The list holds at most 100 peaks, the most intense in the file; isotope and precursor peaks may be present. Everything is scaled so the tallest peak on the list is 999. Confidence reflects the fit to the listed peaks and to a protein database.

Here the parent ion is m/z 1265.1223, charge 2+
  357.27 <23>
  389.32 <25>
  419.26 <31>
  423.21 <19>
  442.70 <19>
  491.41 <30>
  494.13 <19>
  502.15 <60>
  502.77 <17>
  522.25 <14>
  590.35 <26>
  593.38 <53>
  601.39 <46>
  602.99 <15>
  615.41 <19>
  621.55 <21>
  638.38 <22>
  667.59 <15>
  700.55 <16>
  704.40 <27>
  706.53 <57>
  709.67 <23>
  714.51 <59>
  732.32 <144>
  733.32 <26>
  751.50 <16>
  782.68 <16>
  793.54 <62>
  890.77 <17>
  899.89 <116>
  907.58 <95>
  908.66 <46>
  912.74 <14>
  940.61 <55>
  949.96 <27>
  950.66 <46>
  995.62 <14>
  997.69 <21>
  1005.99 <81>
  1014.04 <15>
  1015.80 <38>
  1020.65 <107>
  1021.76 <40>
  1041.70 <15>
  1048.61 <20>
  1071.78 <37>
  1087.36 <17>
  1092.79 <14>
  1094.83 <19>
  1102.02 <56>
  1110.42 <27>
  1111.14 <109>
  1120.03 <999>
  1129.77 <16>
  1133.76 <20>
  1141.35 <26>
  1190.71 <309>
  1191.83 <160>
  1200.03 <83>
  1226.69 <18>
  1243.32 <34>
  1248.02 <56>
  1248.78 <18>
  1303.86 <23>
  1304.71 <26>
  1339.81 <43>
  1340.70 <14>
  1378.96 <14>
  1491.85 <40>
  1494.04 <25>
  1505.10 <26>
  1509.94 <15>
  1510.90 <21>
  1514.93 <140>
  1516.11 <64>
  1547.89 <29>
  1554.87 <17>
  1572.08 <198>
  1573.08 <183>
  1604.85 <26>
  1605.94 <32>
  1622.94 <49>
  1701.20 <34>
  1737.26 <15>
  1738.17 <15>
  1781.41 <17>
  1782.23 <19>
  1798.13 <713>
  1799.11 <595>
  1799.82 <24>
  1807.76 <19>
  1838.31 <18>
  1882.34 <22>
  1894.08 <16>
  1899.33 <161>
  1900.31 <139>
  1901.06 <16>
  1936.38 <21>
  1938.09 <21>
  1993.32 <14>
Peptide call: MC[Carbamidomethyl]PIETPEGPNIGLINSLSPYAR
Probability: 99%
Also possible: n/a
Chemical formula: C110H177N29O35S2
Precursor error: -4.1 ppm
Taxon: Staphylococcus aureus
Precursor neutral mass: 2528.230 Da
Stretches of unproven order: I4-T6, P7-E8, S19-R23
Annotated peaks: 1120.03 [y21++], 1798.13 [y17], 1799.11 [y17 iso1], 1190.71 [y11], 1572.08 [y15], 1573.08 [y15 iso1], 1191.83 [y11 iso1], 732.32 [b6], 1514.93 [y14], 899.89 [y17++], 1020.65 [y9], 907.58 [y8], 1200.03 [y22++], 1516.11 [y14 iso1], 793.54 [y7], 714.51 [b6-H2O], 706.53 [y6], 940.61 [b8-H2O], 593.38 [y5], 1622.94 [b15], 908.66 [y8 iso1], 1339.81 [b12], 1021.76 [y9 iso1], 1491.85 [b14-H2O], 1605.94 [b15-NH3], 704.40 [a6], 733.32 [b6 iso1], 1604.85 [b15-H2O], 389.32 [b3], 1303.86 [y12], 709.67 [y13++], 1133.76 [y10], 1340.70 [b12 iso1]

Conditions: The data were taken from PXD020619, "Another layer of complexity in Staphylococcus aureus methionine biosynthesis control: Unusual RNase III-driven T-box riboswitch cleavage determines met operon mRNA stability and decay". Taxonomy: Staphylococcus aureus subsp. aureus str. Newman. Enzymatic digestion was performed using trypsin. The method of fragmentation was CID. The fragment scans are low resolution (about ±0.5 m/z).